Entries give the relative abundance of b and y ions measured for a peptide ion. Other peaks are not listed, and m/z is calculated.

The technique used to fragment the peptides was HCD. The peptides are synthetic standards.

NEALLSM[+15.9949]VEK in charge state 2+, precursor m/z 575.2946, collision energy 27
147.113 = 7 [y1], 244.093 = 100 [b2], 276.155 = 5 [y2], 315.130 = 83 [b3], 361.691 = 1 [y6 2+], 375.224 = 4 [y3], 418.233 = 3 [y7 2+], 428.214 = 23 [b4], 453.752 = 1 [y8 2+], 518.273 = 1 [y9 2+],
522.259 = 8 [y4], 541.298 = 5 [b5], 609.291 = 59 [y5], 628.330 = 1 [b6], 722.375 = 83 [y6], 775.365 = 1 [b7], 835.459 = 68 [y7], 874.434 = 1 [b8], 906.496 = 95 [y8], 1003.477 = 1 [b9],
1035.539 = 3 [y9]

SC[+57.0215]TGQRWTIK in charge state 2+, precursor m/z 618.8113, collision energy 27
147.113 = 91 [y1], 248.070 = 44 [b2], 260.197 = 47 [y2], 349.118 = 6 [b3], 361.245 = 13 [y3], 438.693 = 5 [b7 2+], 444.756 = 4 [y7 2+], 489.217 = 28 [b8 2+], 495.280 = 23 [y8 2+], 534.198 = 3 [b5],
545.759 = 9 [b9 2+], 547.324 = 11 [y4], 575.295 = 27 [y9 2+], 690.299 = 17 [b6], 703.425 = 9 [y5], 831.484 = 7 [y6], 876.378 = 17 [b7], 888.505 = 35 [y7], 977.426 = 72 [b8], 989.553 = 56 [y8],
1090.510 = 100 [b9]

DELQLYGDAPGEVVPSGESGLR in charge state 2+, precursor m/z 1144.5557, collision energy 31
175.119 = 5 [y1], 245.077 = 27 [b2], 288.203 = 1 [y2], 345.224 = 2 [y3], 358.161 = 25 [b3], 432.257 = 9 [y4], 486.219 = 23 [b4], 599.304 = 20 [b5], 618.321 = 3 [y6], 642.333 = 2 [y13 2+],
705.353 = 3 [y7], 762.367 = 5 [b6], 802.405 = 100 [y8], 819.388 = 2 [b7], 901.474 = 23 [y9], 1000.542 = 11 [y10], 1005.452 = 6 [b9], 1129.585 = 4 [y11], 1186.606 = 5 [y12], 1283.659 = 85 [y13],
1354.696 = 29 [y14], 1469.723 = 7 [y15], 1486.706 = 2 [b14], 1526.745 = 30 [y16], 1689.808 = 18 [y17], 1802.892 = 4 [y18]

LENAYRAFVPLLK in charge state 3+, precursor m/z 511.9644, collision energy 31
147.113 = 25 [y1], 235.670 = 2 [y4 2+], 243.134 = 25 [b2], 260.197 = 28 [y2], 357.177 = 3 [b3], 373.281 = 1 [y3], 409.711 = 2 [b7 2+], 470.334 = 36 [y4], 472.308 = 2 [y8 2+], 532.780 = 1 [b9 2+],
553.840 = 7 [y9 2+], 569.402 = 3 [y5], 581.306 = 3 [b10 2+], 589.358 = 14 [y10 2+], 646.380 = 100 [y11 2+], 710.901 = 73 [y12 2+], 787.508 = 2 [y7], 818.416 = 1 [b7], 965.484 = 2 [b8], 1064.552 = 3 [b9],
1161.605 = 14 [b10], 1274.689 = 7 [b11]